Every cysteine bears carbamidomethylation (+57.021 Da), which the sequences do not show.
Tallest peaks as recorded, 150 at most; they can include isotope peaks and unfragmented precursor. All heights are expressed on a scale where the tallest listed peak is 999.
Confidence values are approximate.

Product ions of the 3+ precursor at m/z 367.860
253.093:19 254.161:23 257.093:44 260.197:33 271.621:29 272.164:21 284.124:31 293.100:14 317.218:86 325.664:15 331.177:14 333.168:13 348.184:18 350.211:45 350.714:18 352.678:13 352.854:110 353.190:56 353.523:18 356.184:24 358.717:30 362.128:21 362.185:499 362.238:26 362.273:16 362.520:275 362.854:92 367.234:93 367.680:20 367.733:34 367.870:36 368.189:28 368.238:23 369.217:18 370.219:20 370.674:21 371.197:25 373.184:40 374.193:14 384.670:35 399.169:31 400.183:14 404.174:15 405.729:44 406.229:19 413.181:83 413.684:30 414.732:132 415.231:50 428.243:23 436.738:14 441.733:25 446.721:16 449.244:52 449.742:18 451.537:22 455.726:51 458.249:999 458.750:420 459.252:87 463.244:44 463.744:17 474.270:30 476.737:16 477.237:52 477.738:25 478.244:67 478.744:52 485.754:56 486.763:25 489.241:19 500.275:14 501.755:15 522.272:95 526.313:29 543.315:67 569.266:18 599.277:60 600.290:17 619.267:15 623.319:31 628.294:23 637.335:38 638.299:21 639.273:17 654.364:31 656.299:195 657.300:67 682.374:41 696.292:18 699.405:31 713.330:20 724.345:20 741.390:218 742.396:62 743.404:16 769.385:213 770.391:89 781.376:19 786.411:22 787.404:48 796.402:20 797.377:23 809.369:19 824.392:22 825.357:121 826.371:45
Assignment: WSERPEGLK (high, 99%)
PTMs: none
Elemental formula: C49H76N14O15
Theoretical neutral mass: 1100.5615 Da
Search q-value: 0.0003
From protein: GTPase Era (era, Q1D5X6)
Location: 301-309
Order not fixed by the main ion series: P5-E6, L8-K9
Peak annotations: internal RP 254.16; y2+ 260.20; b4-NH3++ 271.62; y5++ 272.16; internal PEG 284.12; y3+ 317.22; y6++ 350.21; y6++ 13C 350.71; prec-NH3+++ 362.19; prec-NH3+++ 13C 362.52; prec-NH3+++ 13C2 362.85; internal SER 373.18; b6-NH3++ 384.67; y7-H2O++ 405.73; y7-H2O++ 13C 406.23; b7-NH3++ 413.18; b7-NH3++ 13C 413.68; y7++ 414.73; y7++ 13C 415.23; y8-H2O++ 449.24; y8-H2O++ 13C 449.74; y8++ 458.25; y8++ 13C 458.75; y8++ 13C2 459.25; y5+ 543.32; b7-NH3+ 825.36

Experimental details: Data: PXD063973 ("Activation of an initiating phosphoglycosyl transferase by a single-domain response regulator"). The analysed material came from Myxococcus xanthus DK 1622. Digestion was done with trypsin. Spectra from Orbitrap Exploris 480, fragmentation method HCD.